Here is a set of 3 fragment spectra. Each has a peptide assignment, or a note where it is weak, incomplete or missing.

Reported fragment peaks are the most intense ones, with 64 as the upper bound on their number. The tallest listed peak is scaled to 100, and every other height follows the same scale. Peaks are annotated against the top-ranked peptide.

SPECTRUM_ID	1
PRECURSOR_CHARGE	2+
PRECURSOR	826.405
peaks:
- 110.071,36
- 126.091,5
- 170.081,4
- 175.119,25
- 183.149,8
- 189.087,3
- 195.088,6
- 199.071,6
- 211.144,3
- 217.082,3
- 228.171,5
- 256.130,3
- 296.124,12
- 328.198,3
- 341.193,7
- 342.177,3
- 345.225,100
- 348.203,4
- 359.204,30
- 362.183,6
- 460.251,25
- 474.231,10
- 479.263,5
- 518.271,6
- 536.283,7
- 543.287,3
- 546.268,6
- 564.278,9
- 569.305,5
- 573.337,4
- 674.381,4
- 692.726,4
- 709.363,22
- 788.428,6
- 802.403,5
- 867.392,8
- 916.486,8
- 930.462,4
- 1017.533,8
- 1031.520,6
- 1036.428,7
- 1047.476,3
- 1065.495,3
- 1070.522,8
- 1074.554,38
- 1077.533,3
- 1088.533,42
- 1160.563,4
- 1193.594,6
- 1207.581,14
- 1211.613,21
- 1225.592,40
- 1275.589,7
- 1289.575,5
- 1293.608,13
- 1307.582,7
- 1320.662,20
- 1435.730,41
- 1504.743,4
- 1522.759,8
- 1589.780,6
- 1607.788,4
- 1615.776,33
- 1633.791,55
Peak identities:
1074.554  b(10)-H2O
1207.581  b(11)
474.231  b(9)-NH3++
Sequence: GKM(+15.99)VGFQSLQDDPK(+86.04) - 0.35 or GK(+86.04)M(+15.99)VGFQSLQDDPK - 0.05

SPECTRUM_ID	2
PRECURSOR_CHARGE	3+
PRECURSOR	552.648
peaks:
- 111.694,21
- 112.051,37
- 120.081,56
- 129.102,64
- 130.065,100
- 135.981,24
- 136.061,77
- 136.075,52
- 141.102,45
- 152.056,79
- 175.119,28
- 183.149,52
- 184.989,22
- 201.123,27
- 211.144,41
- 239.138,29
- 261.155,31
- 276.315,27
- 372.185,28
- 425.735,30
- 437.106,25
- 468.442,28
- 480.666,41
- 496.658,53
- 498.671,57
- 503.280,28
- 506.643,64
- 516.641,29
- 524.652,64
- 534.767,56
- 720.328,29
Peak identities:
129.102  y(1)-H2O
261.155  y(2)
372.185  b(3)
Sequence: KN(+0.98)QALNIAWQKVNK - 0.30 or KNQ(+0.98)ALNIAWQKVNK - 0.05 or KNQALN(+0.98)IAWQKVNK - 0.05

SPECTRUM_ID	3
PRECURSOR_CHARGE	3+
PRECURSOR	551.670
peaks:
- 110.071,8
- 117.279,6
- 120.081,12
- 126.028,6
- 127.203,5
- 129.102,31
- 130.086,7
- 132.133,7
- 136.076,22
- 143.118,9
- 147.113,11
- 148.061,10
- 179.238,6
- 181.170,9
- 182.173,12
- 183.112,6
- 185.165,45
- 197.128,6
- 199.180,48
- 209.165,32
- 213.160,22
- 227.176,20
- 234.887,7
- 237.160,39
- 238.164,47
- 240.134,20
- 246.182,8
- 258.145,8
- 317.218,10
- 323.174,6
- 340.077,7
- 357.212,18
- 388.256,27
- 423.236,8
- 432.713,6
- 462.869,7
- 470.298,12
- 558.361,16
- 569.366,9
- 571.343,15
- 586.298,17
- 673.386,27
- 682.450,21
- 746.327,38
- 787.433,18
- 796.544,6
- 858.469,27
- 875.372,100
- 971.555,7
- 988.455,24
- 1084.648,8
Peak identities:
185.165  a(2)
129.102  y(1)-H2O
388.256  y(4)
858.469  y(9)
673.386  y(7)
213.160  b(2)
682.450  b(6)
357.212  EKV internal
787.433  y(8)
558.361  y(6)
470.298  b(4)
147.113  y(1)
317.218  y(3)
569.366  b(5)
246.182  y(2)
971.555  y(10)
130.086  y(1)-NH3
Sequence: VIEKVLIANN(+0.98)GIAAVK - 0.98
Bond coverage: 12 of 15

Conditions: Sample: Homo sapiens. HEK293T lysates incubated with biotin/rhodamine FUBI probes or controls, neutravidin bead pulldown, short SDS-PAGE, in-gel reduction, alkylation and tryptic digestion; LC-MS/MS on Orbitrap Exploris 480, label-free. The sample was digested using trypsin. Instrument | Orbitrap Exploris 480. These are deconvoluted peaks, so an ion of higher charge, the precursor included, can appear at its 1+ m/z.